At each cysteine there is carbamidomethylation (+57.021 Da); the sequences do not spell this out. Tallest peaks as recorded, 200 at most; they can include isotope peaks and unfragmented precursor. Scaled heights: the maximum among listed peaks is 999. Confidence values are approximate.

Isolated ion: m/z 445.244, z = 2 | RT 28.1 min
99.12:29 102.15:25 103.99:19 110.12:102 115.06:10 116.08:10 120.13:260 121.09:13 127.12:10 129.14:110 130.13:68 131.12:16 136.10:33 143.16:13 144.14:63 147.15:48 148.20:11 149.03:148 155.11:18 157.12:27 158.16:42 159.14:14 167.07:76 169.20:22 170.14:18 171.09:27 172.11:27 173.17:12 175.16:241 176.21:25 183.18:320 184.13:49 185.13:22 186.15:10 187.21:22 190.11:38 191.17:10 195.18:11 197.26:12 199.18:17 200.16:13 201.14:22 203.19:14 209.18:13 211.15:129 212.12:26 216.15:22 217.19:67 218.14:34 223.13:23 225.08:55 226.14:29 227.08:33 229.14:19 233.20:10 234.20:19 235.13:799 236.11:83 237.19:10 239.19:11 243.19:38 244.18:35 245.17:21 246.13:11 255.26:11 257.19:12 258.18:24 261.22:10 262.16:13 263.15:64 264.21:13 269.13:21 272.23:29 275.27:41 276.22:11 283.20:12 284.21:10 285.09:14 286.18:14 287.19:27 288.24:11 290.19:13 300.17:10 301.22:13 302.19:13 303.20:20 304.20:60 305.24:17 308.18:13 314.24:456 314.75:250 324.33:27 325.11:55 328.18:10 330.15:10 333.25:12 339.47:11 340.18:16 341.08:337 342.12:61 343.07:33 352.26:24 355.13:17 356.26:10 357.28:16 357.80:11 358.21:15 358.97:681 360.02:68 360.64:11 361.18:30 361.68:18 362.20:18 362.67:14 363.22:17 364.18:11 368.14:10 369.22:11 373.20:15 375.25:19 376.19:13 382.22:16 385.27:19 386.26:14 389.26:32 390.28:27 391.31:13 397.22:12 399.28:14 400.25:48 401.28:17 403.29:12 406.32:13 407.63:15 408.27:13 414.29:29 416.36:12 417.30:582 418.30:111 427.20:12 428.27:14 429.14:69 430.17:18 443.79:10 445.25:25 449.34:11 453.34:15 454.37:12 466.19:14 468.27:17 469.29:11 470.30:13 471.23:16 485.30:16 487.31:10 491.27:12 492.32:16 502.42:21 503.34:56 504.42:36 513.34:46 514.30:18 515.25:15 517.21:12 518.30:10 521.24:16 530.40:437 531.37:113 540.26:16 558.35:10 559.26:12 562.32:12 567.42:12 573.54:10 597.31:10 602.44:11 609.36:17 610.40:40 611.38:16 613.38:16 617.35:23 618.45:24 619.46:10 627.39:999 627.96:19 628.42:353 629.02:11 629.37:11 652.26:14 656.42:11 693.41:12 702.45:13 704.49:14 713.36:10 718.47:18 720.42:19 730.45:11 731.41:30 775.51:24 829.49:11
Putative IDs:
- DFPILER [99%]
Modifications: none
Chemical formula: C41H64N10O12
Calculated mass: 888.4705 Da
Intensity explained: 43%
Protein: Cysteine desulfurase (Nmar_0497, A9A1A7)
Measured neutral mass: 888.473 Da
Fragment annotation: 120.13 (imm F) | 157.12 (y1-H2O+) | 158.16 (y1-NH3+) | 175.16 (y1+) | 235.13 (a2+) | 263.15 (b2+) | 287.19 (y2-NH3+) | 304.20 (y2+) | 314.24 (y5++) | 400.25 (y3-NH3+) | 401.28 (y3-NH3+ M+1) | 417.30 (y3+) | 418.30 (y3+ M+1) | 513.34 (y4-NH3+) | 514.30 (y4-NH3+ M+1) | 530.40 (y4+) | 531.37 (y4+ M+1) | 610.40 (y5-NH3+) | 611.38 (y5-NH3+ M+1) | 627.39 (y5+)

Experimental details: Biological source: Nitrosopumilus maritimus SCM1. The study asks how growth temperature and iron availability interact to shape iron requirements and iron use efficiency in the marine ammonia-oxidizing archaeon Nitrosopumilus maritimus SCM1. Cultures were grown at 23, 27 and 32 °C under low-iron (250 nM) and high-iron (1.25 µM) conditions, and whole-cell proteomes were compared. Experimental condition: strain: SCM1; material: whole cells; medium: trace metal clean medium with 1 mM ammonia. Proteins were proteolysed with trypsin. Tandem mass spectra were obtained on Orbitrap Fusion. Fragment m/z values are accurate only to about 0.5.